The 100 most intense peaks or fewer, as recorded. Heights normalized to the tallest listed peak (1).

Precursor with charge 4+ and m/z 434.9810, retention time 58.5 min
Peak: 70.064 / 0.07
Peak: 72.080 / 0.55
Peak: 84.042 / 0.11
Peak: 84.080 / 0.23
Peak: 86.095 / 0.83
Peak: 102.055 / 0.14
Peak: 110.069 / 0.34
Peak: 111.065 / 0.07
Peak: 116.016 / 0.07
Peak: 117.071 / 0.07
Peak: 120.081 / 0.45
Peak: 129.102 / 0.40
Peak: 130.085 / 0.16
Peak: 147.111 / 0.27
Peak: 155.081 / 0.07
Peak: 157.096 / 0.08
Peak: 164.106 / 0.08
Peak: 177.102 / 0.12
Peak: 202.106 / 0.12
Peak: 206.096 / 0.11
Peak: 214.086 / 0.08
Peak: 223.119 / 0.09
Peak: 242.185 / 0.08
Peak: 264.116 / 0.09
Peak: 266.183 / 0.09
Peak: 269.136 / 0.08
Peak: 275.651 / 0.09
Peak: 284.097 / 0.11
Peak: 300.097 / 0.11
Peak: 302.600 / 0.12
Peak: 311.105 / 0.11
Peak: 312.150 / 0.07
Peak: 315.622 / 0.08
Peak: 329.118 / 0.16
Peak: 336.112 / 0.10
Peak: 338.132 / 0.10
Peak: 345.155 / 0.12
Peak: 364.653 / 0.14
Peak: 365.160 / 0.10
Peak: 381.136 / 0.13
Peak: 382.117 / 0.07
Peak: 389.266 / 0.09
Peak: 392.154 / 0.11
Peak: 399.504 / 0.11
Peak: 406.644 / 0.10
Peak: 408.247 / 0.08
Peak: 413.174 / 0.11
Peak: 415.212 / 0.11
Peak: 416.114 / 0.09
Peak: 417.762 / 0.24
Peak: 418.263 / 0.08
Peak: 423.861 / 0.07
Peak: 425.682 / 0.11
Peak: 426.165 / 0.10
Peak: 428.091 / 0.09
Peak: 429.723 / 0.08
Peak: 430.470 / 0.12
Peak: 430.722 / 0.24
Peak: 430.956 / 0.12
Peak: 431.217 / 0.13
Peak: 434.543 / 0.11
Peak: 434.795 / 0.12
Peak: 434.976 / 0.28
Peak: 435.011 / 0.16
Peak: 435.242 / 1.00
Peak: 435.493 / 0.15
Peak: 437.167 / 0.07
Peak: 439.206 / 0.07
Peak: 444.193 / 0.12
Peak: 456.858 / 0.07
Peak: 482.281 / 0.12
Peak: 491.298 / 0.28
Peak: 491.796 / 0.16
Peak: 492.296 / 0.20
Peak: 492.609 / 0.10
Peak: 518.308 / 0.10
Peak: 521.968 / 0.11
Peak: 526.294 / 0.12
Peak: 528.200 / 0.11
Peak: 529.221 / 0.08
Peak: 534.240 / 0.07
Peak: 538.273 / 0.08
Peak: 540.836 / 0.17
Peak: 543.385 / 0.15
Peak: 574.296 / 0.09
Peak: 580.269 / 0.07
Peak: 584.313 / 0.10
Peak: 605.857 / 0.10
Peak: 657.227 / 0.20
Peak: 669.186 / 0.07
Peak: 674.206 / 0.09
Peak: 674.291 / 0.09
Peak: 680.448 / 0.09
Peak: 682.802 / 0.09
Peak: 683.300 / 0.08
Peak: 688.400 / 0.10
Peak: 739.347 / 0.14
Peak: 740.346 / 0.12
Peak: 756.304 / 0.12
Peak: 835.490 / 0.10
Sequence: C(cam)THEEVFGPHVALLK - good, 90%
Mods: carbamidomethylation on C1 | Mass error: +13.4 ppm | Bond coverage: 10 of 14 | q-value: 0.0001 | Protein's organism: Haloferax mediterranei | Observed mass: 1735.895 Da
Peak assignments: 70.064 is immonium P | 72.080 is immonium V | 84.080 is immonium K-NH3 | 86.095 is immonium L/I | 102.055 is immonium E | 110.069 is immonium H | 120.081 is immonium F | 129.102 is y1-H2O | 130.085 is y1-NH3 | 147.111 is y1 | 155.081 is internal GP | 242.185 is y2-H2O | 329.118 is b5^2 | 381.136 is b3-H2O | 417.762 is y8^2 | 418.263 is y8^2 M+1 | 430.470 is prec-H2O^4 | 430.722 is prec-NH3^4 | 434.976 is prec^4 | 439.206 is internal FGPH | 491.298 is y9^2 | 491.796 is y9^2 M+1 | 492.296 is y9^2 M+2 | 492.609 is y13^3 | 518.308 is internal PHVAL | 526.294 is y14^3 | 529.221 is b9^2 | 540.836 is y10^2 | 543.385 is y5 | 657.227 is b5 | 680.448 is y6 | 682.802 is b12^2 | 683.300 is b12^2 M+1 | 739.347 is b13^2 | 756.304 is b6

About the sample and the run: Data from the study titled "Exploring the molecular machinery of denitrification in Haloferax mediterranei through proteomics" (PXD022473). The sample was prepared from Haloferax mediterranei ATCC 33500. The sample: strain: R-4 (ATCC 33500); material: membrane fraction (detergent micelles); genotype: wild type; treatment: anaerobic with 50 mM nitrate (denitrifying); time: 6 days anaerobic incubation; medium: 20% salt water with 0.5% yeast extract; extract: Triton X-100 solubilised membrane proteins; method: reversed-phase peptide LC, positive ESI QTOF, Auto MS/MS. The protein sample was treated with trypsin for digestion. The fragmentation method was CID.